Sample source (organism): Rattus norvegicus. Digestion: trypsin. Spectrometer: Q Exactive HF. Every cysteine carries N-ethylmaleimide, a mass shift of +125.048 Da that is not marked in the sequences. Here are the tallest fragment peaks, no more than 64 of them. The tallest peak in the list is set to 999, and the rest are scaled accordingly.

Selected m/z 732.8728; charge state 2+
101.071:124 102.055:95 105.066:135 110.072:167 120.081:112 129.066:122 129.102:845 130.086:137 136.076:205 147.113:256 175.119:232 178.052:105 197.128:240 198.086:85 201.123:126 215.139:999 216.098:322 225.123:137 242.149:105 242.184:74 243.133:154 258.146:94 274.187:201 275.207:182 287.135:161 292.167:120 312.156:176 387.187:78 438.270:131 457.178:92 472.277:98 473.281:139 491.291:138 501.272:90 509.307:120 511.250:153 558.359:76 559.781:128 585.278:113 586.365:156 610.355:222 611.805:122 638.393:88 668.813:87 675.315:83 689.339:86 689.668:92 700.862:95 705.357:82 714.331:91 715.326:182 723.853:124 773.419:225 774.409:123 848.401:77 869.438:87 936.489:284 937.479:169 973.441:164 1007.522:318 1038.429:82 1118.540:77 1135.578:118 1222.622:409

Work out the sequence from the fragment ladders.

The precursor at m/z 732.8728, charge 2+, has a neutral mass of 1463.731 Da.

y fragments, read from the C-terminus, starting with one water and one proton (19.018):
y1 147.113: +128.095 = K
y2 275.207: +128.094 = K
y3 438.270: +163.063 = Y
y4 509.307: +71.037 = A
y5 610.355: +101.048 = T
y6 773.419: +163.064 = Y
y7 936.489: +163.070 = Y
y8 1007.522: +71.033 = A
y9 1135.578: +128.056 = Q
y10 1222.622: +87.044 = S
Last y ion to whole peptide (MH+): 242.12 = a mass that would fit E + L/I, or N + Q

Reading, N- to C-terminus: [gap 242.12]SQAYYTAYKK (unresolved stretches are given as masses).

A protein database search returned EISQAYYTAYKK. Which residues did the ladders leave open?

242.12: EI, 242.127 by calculation
Calculated mass 1463.730 Da; observed 1463.731 Da.

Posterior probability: 0.99
Peaks accounted for: 215.14 [a2]; 129.10 [y1-H2O]; 1222.62 [y10]; 216.10 [int. SQ]; 1007.52 [y8]; 936.49 [y7]; 147.11 [y1]; 773.42 [y6]; 610.36 [y5]; 136.08 [immonium Y]; 275.21 [y2]; 312.16 [b3-H2O]; 287.14 [int. SQA]; 243.13 [b2]; 511.25 [b5-H2O]; 130.09 [y1-NH3]; 225.12 [b2-H2O]; 438.27 [y3]; 559.78 [y9-NH3^2+]; 201.12 [int. IS]; 101.07 [immonium Q]; 611.81 [y10^2+]; 292.17 [int. YK]; 509.31 [y4]; 1135.58 [y9]; 102.06 [a1]; 198.09 [int. SQ-H2O]; 1118.54 [y9-NH3]